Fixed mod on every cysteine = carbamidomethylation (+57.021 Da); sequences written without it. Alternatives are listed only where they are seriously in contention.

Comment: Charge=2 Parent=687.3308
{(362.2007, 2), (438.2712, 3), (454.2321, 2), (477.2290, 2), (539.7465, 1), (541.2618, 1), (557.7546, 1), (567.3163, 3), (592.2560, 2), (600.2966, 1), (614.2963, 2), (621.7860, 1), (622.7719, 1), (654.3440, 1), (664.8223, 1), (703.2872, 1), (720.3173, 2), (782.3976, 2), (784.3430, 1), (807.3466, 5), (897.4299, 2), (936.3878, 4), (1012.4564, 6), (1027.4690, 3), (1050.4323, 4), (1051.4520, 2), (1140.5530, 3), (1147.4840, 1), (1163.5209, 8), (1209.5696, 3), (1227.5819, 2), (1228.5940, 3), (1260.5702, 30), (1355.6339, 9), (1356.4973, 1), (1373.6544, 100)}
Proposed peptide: IPLNESQDDKSQ (prob. 99%)
Mods: none; Calculated mass: 1372.6470 Da; Precursor error: +0.0 ppm; Intensity explained: 89%; Bonds covered: 11 of 11; Organism: Caulobacter vibrioides; Neutral mass: 1372.647 Da; Peptide ends: one end was not made by the enzyme; Residues the ladder does not order: none
Peak labels:
  1373.6544 precursor
  1260.5702 y11
  1163.5209 y10
  1012.4564 b9
  807.3466 y7
  1050.4323 y9
  936.3878 y8
  1209.5696 b11-H2O
  567.3163 b5
  1140.5530 b10
  1228.5940 b11 isotope
  438.2712 b4
  782.3976 b7
  614.2963 b11++
  477.2290 y4
  897.4299 b8
  454.2321 internal-PLNE
  720.3173 y6
  1227.5819 b11
  592.2560 y5
  362.2007 y3
  621.7860 y11-H2O++
  703.2872 y6-NH3
  654.3440 b6
  541.2618 internal-PLNES

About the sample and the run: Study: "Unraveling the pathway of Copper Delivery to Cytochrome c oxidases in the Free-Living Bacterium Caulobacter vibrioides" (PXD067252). The sample was obtained from Caulobacter vibrioides NA1000. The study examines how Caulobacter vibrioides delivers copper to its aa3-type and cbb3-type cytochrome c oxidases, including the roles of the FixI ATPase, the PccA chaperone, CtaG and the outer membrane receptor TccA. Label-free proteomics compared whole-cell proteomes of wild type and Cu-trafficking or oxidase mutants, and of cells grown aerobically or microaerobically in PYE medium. Sample conditions: strain: NA1000; material: whole cells. Protein cleavage by trypsin. The measurements were made on timsTOF Pro.